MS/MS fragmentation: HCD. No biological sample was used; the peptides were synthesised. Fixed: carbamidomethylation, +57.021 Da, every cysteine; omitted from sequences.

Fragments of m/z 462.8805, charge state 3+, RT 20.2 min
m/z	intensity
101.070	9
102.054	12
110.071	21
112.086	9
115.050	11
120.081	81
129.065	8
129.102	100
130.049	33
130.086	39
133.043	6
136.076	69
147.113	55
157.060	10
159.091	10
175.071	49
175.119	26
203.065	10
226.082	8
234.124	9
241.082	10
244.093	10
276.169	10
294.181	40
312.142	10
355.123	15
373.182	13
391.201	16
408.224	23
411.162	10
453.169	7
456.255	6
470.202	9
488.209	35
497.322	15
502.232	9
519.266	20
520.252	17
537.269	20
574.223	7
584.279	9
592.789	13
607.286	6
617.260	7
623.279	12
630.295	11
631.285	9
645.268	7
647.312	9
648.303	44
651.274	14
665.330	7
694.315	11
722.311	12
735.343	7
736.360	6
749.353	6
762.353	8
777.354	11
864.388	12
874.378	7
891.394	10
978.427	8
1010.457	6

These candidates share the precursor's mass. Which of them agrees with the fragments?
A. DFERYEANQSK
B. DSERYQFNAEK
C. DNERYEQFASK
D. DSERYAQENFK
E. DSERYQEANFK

DSERYAQENFK, option D. How many b and y ions does each candidate match? 1 for A, 6 for B, 1 for C, 11 for D and 8 for E.

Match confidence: secure, 99%
Ions assigned: 101.070 (immonium Q), 102.054 (immonium E), 112.086 (immonium R-NH3), 120.081 (immonium F), 129.102 (y1-H2O), 130.086 (y1-NH3), 136.076 (immonium Y), 147.113 (y1), 175.071 (a2), 203.065 (b2), 226.082 (int(EN-H2O)), 244.093 (int(EN)), 276.169 (y2-H2O), 294.181 (y2), 373.182 (int(SER)), 391.201 (y3-NH3), 408.224 (y3), 470.202 (b4-H2O), 488.209 (b4), 519.266 (int(RYAQ)), 520.252 (int(ERYA)), 537.269 (y4), 584.279 (y9-NH3++), 592.789 (y9++), 623.279 (a5), 647.312 (y5-H2O), 648.303 (y5-NH3), 651.274 (b5), 665.330 (y5), 694.315 (a6), 722.311 (b6), 736.360 (y6)